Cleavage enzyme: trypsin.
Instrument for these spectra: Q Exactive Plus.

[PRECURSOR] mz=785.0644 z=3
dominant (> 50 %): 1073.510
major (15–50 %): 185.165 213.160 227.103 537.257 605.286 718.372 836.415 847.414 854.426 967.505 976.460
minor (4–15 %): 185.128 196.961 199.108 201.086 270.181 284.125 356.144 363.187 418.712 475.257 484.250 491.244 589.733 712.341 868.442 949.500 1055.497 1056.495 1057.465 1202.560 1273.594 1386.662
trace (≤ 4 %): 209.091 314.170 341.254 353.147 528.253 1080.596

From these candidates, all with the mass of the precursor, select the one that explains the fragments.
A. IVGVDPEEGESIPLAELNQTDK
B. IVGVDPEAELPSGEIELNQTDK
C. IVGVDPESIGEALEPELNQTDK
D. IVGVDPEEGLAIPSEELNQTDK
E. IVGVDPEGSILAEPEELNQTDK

Answer: E (IVGVDPEGSILAEPEELNQTDK).

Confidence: 0.99
Fragment assignments: 185.128 [internal LA], 185.165 [a2], 199.108 [internal PE-CO], 201.086 [internal AE], 209.091 [internal PE-H2O], 213.160 [b2], 227.103 [internal PE], 270.181 [b3], 284.125 [internal PEG], 314.170 [internal LAE], 356.144 [internal EPE], 363.187 [y3], 491.244 [y4], 528.253 [y9-H2O^2], 537.257 [y9^2], 605.286 [y5], 718.372 [y6], 836.415 [b9-H2O], 847.414 [y7], 854.426 [b9], 949.500 [b10-H2O], 967.505 [b10], 976.460 [y8], 1055.497 [y9-H2O], 1056.495 [y9-NH3], 1073.510 [y9], 1080.596 [b11], 1202.560 [y10], 1273.594 [y11], 1386.662 [y12]